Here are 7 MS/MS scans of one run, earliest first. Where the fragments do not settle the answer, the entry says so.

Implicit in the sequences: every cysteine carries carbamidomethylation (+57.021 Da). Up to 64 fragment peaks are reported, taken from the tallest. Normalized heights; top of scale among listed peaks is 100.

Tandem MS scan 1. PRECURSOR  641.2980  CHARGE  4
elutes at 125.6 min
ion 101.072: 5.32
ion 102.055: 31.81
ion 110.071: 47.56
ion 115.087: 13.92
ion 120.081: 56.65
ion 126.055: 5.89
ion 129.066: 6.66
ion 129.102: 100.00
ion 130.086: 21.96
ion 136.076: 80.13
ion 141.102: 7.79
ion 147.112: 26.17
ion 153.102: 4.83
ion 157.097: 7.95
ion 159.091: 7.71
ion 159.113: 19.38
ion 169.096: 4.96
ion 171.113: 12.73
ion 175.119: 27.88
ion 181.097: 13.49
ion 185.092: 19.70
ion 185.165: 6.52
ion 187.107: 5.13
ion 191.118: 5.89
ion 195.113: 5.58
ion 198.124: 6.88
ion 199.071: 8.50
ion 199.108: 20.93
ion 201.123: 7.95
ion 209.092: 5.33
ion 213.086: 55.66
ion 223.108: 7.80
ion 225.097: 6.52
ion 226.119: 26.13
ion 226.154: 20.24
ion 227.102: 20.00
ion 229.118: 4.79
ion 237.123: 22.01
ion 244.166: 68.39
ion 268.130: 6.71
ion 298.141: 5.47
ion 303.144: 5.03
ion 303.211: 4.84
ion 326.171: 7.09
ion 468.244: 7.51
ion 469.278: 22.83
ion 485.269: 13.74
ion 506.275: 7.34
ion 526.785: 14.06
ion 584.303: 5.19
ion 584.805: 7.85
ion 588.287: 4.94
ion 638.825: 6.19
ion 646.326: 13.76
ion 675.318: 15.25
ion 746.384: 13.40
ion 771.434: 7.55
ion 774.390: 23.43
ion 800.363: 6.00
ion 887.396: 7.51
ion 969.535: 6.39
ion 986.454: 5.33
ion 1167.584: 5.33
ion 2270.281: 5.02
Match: VSYRAS[+79.9663]QPDLVDT[+79.9663]PTSSKPQPK as its M+1 isotope
Posterior probability: 95%
Marked peaks: 129.102 y1-H2O, 136.076 imm. Y, 244.166 y2, 147.112 y1, 774.390 b7-H3PO4, 469.278 y4, 130.086 y1-NH3, 226.154 y2-H2O, 159.113 a2, 526.785 y10-H3PO4^2+, 646.326 b6-H3PO4, 485.269 y9^2+, 584.805 y11-H3PO4^2+ isotope, 771.434 y7, 506.275 b4, 326.171 internal PDL, 969.535 y9, 1167.584 y11-H3PO4, 101.072 imm. Q, 584.303 y11-H3PO4^2+, 187.107 b2, 169.096 b2-H2O

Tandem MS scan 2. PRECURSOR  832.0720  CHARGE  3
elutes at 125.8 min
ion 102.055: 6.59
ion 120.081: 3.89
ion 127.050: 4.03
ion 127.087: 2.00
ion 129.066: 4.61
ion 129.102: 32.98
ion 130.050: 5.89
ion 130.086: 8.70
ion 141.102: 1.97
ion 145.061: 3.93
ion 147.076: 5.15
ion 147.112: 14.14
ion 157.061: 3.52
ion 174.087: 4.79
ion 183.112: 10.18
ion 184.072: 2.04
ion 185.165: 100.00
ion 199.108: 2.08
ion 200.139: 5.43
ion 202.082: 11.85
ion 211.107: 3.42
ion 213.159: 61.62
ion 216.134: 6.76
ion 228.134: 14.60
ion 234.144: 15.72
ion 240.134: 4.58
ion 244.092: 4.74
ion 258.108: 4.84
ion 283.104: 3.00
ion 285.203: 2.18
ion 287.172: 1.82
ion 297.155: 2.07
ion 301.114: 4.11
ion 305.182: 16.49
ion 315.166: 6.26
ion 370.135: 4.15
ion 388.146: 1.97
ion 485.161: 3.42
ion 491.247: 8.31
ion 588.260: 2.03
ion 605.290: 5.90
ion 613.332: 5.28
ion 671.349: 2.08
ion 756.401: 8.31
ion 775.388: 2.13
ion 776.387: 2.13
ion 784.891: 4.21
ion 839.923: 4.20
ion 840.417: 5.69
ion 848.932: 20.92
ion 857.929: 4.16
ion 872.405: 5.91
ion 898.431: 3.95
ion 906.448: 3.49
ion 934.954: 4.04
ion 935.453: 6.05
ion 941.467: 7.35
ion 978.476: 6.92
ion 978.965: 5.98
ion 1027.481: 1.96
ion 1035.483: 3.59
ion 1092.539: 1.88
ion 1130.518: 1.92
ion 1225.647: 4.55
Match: LVINSGN[+0.9840]GAVEDRKPS[+79.9663]GLNGEASK as its M+1 isotope
Posterior probability: 90%
Marked peaks: 185.165 a2, 213.159 b2, 129.102 y1-H2O, 848.932 y17-H3PO4^2+, 305.182 y3, 234.144 y2, 228.134 internal IN, 147.112 y1, 202.082 internal NS, 130.086 y1-NH3, 491.247 y5, 756.401 b8, 941.467 y10-H3PO4, 978.476 y20-H3PO4^2+, 216.134 y2-H2O, 102.055 imm. E, 315.166 internal INS, 935.453 y19-H3PO4^2+ isotope, 605.290 y6, 200.139 internal IN-CO, 613.332 y12-H3PO4^2+, 258.108 internal GEA, 174.087 internal NS-CO, 244.092 internal N[+0.9840]GA, 129.066 internal GA, 1225.647 y12-H3PO4, 784.891 y15-H3PO4^2+, 301.114 internal NGE, 934.954 y19-H3PO4^2+, 127.050 internal SG-H2O, 145.061 internal SG, 1035.483 y21-H3PO4^2+, 906.448 y18-H3PO4^2+, 283.104 internal NGE-H2O, 285.203 internal RK, 776.387 y8 isotope, 775.388 y8, 297.155 internal INS-H2O, 184.072 internal NS-H2O, 588.260 y6-NH3, 1027.481 y20^2+, 1130.518 b22^2+, 287.172 y3-H2O

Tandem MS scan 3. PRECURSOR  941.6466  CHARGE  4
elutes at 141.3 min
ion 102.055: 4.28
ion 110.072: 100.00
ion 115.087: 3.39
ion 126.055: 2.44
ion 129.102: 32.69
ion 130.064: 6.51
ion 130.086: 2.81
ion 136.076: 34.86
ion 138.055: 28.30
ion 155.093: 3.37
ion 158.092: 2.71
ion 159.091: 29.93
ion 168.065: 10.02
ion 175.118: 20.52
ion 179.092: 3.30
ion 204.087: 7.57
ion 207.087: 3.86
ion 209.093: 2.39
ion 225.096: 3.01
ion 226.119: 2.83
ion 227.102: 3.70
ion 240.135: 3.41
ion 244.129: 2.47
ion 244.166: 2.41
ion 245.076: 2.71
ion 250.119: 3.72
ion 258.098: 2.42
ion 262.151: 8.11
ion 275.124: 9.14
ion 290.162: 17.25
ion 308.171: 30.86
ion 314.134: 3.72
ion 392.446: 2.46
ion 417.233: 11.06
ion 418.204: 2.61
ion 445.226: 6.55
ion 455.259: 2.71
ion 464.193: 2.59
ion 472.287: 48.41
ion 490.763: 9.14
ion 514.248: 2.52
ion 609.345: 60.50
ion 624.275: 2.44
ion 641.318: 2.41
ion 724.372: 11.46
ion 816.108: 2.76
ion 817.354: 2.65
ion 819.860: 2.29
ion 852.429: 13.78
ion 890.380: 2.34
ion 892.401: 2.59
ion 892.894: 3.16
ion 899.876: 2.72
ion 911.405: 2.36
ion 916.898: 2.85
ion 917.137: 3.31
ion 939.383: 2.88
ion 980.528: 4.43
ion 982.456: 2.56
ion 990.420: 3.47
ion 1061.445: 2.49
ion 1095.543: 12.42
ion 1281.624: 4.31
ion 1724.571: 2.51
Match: IGHHSTS[+79.9663]DDSSAYRS[+79.9663]VDEVNYWDKQDHPISR as its M+2 isotope
Posterior probability: 10%
Competing matches: IGHHS[+79.9663]TSDDSSAYRS[+79.9663]VDEVNYWDKQDHPISR as its M+2 isotope (5%); IGHHSTS[+79.9663]DDSS[+79.9663]AYRSVDEVNYWDKQDHPISR as its M+2 isotope (5%); IGHHSTS[+79.9663]DDS[+79.9663]SAYRSVDEVNYWDKQDHPISR as its M+2 isotope (5%)
The site of the modification is ambiguous.
Marked peaks for the leading candidate: 110.072 imm. H, 609.345 y5, 472.287 y4, 136.076 imm. Y, 308.171 b3, 159.091 imm. W, 175.118 y1, 290.162 b3-H2O, 852.429 y7, 1095.543 y9, 724.372 y6, 417.233 a4, 275.124 internal HH, 490.763 y8^2+, 262.151 y2, 445.226 b4, 980.528 y8, 1281.624 y10, 102.055 imm. E, 207.087 internal HS-H2O, 225.096 internal HS, 939.383 b17-H3PO4^2+, 158.092 y1-NH3, 245.076 internal DE, 455.259 y4-NH3, 817.354 b8-H3PO4, 418.204 y7-NH3^2+, 464.193 internal NYW, 514.248 b5-H2O, 244.129 internal DK, 641.318 y10^2+, 911.405 y22^3+

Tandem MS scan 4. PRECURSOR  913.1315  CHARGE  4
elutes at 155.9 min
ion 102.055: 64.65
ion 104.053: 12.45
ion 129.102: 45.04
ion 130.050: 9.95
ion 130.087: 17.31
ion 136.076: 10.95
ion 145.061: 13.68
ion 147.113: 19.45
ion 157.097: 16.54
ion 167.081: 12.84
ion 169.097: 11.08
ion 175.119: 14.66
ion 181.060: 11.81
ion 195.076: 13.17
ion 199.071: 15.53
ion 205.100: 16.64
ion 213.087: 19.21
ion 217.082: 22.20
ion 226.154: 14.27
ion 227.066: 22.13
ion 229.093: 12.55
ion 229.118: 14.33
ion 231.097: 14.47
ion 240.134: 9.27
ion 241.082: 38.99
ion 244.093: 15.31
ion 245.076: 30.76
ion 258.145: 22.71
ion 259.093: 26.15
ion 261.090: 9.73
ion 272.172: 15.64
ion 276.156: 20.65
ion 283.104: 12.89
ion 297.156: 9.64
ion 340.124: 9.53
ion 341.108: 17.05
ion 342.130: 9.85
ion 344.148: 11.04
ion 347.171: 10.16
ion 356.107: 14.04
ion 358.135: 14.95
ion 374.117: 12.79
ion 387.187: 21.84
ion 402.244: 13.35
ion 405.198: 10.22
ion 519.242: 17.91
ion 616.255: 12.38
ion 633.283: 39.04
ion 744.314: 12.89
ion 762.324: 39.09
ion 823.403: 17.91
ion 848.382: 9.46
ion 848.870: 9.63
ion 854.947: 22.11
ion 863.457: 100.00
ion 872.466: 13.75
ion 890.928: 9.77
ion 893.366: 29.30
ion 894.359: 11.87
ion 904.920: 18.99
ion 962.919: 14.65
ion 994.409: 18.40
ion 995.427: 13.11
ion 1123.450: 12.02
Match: SGSS[+79.9663]PKWTHDKYQGDGIVEDEEETMENNEEK as its M+1 isotope
Posterior probability: 65%
Competing matches: SGS[+79.9663]SPKWTHDKYQGDGIVEDEEETMENNEEK as its M+1 isotope (15%)
The site of the modification is ambiguous.
Marked peaks for the leading candidate: 102.055 imm. E, 129.102 y1-H2O, 762.324 y6, 633.283 y5, 893.366 y7, 258.145 y2-H2O, 387.187 y3-H2O, 276.156 y2, 147.113 y1, 994.409 y8, 519.242 y4, 130.087 y1-NH3, 358.135 internal ENN, 962.919 b17^2+, 356.107 internal EDE-H2O, 145.061 b2, 744.314 y6-H2O, 374.117 internal EDE, 104.053 imm. M, 616.255 y5-NH3, 1123.450 y9, 344.148 internal VED, 136.076 imm. Y, 405.198 y3, 340.124 internal ENN-H2O

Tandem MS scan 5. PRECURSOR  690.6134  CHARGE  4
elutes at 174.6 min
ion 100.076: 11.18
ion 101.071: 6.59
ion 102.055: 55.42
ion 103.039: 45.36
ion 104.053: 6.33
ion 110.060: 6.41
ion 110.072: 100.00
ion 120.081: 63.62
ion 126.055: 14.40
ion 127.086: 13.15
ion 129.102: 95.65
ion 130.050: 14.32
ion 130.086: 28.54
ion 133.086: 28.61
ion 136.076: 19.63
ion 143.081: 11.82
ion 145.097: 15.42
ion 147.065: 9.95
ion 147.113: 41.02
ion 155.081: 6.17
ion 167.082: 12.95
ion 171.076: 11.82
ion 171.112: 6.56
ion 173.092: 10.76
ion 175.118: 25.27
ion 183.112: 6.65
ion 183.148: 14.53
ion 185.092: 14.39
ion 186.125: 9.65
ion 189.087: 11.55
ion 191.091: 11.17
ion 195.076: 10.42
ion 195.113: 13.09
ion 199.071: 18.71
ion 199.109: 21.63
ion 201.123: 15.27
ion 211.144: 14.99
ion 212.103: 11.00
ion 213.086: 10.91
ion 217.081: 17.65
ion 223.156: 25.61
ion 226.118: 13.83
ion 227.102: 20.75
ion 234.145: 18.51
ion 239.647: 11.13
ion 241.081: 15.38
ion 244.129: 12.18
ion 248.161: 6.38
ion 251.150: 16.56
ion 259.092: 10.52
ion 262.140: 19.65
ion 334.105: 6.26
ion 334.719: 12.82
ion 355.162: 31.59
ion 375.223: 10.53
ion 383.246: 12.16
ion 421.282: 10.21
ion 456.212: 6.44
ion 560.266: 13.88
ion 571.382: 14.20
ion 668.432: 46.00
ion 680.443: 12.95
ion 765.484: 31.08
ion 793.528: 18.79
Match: KKAS[+79.9663]LVALPEQTASEEETPPPLLTK as its M+2 isotope
Posterior probability: 80%
Marked peaks: 129.102 b2^2+, 102.055 imm. E, 668.432 y6, 147.113 y1, 355.162 internal PEQ, 765.484 y7, 130.086 y1-NH3, 793.528 b8-H3PO4, 571.382 y5, 680.443 b7-H3PO4, 334.719 y6^2+, 383.246 y7^2+, 421.282 internal PPLL, 101.071 imm. Q, 248.161 y2

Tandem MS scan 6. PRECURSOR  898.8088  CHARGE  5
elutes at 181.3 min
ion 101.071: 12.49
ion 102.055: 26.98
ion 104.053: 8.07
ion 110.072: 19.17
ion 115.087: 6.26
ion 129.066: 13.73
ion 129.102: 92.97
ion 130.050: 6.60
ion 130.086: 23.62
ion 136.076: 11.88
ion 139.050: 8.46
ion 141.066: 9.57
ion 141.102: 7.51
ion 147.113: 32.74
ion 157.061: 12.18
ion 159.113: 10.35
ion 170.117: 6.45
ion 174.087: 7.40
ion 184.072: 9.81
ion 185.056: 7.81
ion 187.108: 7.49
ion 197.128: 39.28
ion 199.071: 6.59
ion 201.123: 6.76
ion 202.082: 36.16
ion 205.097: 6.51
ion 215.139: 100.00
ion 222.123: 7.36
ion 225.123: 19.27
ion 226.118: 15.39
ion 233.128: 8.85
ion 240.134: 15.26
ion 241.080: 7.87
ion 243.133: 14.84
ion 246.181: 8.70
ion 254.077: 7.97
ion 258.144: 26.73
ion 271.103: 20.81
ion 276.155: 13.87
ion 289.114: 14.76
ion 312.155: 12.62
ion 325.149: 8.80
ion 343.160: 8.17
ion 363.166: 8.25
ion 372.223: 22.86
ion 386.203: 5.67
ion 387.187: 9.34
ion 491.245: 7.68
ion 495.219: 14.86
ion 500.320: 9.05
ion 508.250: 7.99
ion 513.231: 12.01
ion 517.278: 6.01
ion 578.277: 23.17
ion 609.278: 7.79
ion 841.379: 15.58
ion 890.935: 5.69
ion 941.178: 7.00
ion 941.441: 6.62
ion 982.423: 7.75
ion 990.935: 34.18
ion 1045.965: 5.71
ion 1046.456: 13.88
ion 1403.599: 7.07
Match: ELSNSVSTYRPFGLGSES[+79.9663]PYKQPSDGMERPSSLMDSSQEK as its M+2 isotope
Posterior probability: 25%
Competing matches: ELS[+79.9663]NSVSTYRPFGLGSESPYKQPSDGMERPSSLMDSSQEK as its M+2 isotope (10%); ELSNS[+79.9663]VSTYRPFGLGSESPYKQPSDGMERPSSLMDSSQEK as its M+2 isotope (5%); ELSNSVS[+79.9663]TYRPFGLGSESPYKQPSDGMERPSSLMDSSQEK as its M+2 isotope (5%)
The site of the modification is ambiguous.
Marked peaks for the leading candidate: 215.139 a2, 129.102 y1-H2O, 202.082 internal SN, 990.935 y18^2+, 147.113 y1, 102.055 a1, 258.144 y2-H2O, 130.086 y1-NH3, 578.277 y5, 271.103 internal SNS-H2O, 225.123 b2-H2O, 841.379 y15^2+, 226.118 internal QP, 243.133 b2, 289.114 internal SNS, 1046.456 y19-NH3^2+, 276.155 y2, 312.155 b3-H2O, 101.071 imm. Q, 513.231 b5-H2O, 136.076 imm. Y, 159.113 internal SV-CO, 184.072 internal SN-H2O, 387.187 y3-NH3, 104.053 imm. M, 508.250 internal STYR, 982.423 y18-NH3^2+, 491.245 y4, 187.108 internal SV, 174.087 internal SN-CO, 201.123 internal LS, 205.097 internal FG, 517.278 internal PYKQ, 1045.965 y19-H2O^2+, 386.203 y3-H2O

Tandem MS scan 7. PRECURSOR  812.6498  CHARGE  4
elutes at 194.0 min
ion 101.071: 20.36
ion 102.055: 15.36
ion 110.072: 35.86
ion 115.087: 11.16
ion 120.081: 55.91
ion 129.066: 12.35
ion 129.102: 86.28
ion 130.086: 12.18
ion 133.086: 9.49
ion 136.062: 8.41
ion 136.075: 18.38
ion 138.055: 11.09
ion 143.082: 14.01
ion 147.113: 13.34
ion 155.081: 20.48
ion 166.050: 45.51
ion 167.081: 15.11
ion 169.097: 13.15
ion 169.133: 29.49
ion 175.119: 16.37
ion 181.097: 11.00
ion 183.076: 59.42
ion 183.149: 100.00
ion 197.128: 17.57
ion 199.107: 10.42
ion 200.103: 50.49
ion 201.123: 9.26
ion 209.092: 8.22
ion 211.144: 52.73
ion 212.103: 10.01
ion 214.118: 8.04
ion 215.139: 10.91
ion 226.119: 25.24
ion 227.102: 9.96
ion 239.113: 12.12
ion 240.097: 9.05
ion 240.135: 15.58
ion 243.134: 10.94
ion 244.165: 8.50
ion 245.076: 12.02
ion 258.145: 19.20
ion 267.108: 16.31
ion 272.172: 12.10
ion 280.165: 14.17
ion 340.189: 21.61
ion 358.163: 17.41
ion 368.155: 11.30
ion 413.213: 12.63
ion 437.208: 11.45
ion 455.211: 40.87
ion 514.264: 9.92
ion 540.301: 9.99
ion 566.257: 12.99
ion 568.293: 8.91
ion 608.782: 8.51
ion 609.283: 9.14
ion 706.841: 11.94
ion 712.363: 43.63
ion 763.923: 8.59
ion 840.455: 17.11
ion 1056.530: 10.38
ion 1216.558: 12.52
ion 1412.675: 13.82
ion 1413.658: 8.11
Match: AQPLEDLAGLKELFQT[+79.9663]PVCTDKPTTHEK as its M+1 isotope
Posterior probability: 90%
Marked peaks: 129.102 y1-H2O, 183.076 b2-NH3, 120.081 imm. F, 200.103 b2, 712.363 y6, 455.211 internal PLED, 110.072 imm. H, 101.071 imm. Q, 258.145 y2-H2O, 358.163 internal LED, 840.455 y7, 102.055 imm. E, 1412.675 y12, 147.113 y1, 566.257 internal PTTHE, 413.213 y3, 1216.558 y10, 130.086 y1-NH3, 706.841 y12^2+, 368.155 internal THE, 1056.530 y9, 514.264 y4, 609.283 y10^2+ isotope, 568.293 internal PLEDL, 608.782 y10^2+

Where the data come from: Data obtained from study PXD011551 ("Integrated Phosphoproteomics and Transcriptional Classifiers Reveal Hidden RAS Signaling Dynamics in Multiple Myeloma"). This sample is of Homo sapiens origin. Phosphoproteomics of human multiple myeloma cell lines to study RAS-related signaling. Here two lines, MM.1S and AMO-1, are profiled in three biological replicates each, label-free. Sample details: health: multiple myeloma; strain: MM.1S; extract: phosphopeptide enrichment (Fe3+-IMAC). Protein cleavage by trypsin. The measurements used Q Exactive Plus as the mass spectrometer and HCD for fragmentation.